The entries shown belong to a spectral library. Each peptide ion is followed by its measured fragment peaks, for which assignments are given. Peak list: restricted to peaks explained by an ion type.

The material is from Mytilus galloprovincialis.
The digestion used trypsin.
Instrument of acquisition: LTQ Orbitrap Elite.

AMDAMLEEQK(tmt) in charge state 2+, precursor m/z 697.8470
104.05; 181 (imm(M))
175.09; 277 (a2+)
203.08; 340 (b2+)
230.17; 408 (whole tag)
318.11; 999 (b3+)
376.27; 395 (y1+)
389.15; 279 (b4+)
487.31; 111 (y2-NH3+)
504.33; 408 (y2+)
633.38; 560 (y3+)
744.41; 127 (y4-H2O+)
762.42; 479 (y4+)
875.50; 450 (y5+)
1077.57; 178 (y7+)
Confidence: 99%

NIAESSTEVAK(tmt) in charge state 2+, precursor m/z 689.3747
102.05; 53 (imm(E))
173.09; 84 (internal AE-CO)
200.14; 999 (a2+)
201.09; 86 (internal AE)
228.13; 371 (b2+)
230.17; 244 (whole tag)
299.17; 148 (b3+)
376.28; 259 (y1+)
428.22; 78 (b4+)
447.31; 488 (y2+)
546.38; 347 (y3+)
657.41; 75 (y4-H2O+)
675.42; 257 (y4+)
776.48; 253 (y5+)
863.50; 212 (y6+)
950.54; 325 (y7+)
1079.58; 183 (y8+)
1150.62; 200 (y9+)
Confidence: 99%